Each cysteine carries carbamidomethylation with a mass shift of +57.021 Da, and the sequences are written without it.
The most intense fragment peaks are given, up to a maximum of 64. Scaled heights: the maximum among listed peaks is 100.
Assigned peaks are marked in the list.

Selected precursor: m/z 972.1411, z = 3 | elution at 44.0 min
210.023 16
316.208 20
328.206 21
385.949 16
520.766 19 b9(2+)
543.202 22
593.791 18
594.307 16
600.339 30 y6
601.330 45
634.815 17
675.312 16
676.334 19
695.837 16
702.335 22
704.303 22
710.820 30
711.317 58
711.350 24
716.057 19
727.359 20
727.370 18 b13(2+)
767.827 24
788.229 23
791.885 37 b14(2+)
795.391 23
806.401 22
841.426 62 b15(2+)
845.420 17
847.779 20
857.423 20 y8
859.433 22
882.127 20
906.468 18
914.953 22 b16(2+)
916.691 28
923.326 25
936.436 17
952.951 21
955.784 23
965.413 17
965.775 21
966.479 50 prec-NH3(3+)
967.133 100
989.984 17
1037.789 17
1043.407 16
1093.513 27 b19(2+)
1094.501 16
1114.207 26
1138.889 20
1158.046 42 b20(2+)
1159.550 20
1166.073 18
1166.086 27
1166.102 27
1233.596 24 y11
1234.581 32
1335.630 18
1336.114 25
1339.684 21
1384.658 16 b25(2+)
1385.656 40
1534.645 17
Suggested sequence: LPTQDRETVDLNAEVFDNQEPAGEVK
Confidence: good, 90%
Lower-ranked matches: n/a
Modifications: none
Calculated mass: 2913.3992 Da
Error: +0.8 ppm
Cleavages seen: 9 of 25
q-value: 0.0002
Source protein: Gelsolin-like domain-containing protein (NEF87_004102, A0ABY6HY72)
Position in protein: 214-239
Protein's organism: Candidatus Lokiarchaeum
Measured neutral mass: 2913.401 Da
Residues whose order the peaks leave open: L1-V9, D10-A13, D17-N18, P21-V25

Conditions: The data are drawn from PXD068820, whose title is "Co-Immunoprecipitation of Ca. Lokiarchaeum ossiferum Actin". Taxonomy: Candidatus Lokiarchaeum ossiferum. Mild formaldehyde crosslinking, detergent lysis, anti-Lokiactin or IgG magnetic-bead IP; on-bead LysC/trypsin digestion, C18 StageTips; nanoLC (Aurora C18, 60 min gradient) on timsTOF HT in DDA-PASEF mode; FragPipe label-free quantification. Sample details: material: formaldehyde-crosslinked cell lysate; treatment: anti-Lokiactin antibody pull-down; extract: immunoprecipitation, on-bead digest. The protein sample was treated with trypsin for digestion. Spectra were acquired on timsTOF HT.